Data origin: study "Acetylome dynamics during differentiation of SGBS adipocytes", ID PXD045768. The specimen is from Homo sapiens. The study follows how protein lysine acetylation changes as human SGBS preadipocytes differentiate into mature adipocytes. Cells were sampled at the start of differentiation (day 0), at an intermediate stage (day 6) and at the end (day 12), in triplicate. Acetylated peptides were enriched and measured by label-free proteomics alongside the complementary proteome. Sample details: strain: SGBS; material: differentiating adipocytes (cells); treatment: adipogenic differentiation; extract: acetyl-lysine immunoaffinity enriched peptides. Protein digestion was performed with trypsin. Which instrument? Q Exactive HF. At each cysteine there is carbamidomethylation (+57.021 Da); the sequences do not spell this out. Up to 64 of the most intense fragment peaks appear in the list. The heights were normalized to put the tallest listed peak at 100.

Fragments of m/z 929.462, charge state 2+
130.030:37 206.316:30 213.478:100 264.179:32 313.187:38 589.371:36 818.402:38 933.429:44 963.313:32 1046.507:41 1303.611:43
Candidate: IAQLEEQLDNETK[+42.0106]ER (prob. 90%)
PTMs: acetylation on K13; Calculated mass: 1856.9116 Da; Intensity explained: 43%; Bond coverage: 5 of 14; From protein: Myosin-9 (MYH9, P35579); Organism: Homo sapiens; Precursor neutral mass: 1856.909 Da
Peak labels: 313.187 is b3+, 818.402 is y6+, 933.429 is y7+, 1046.507 is y8+, 1303.611 is y10+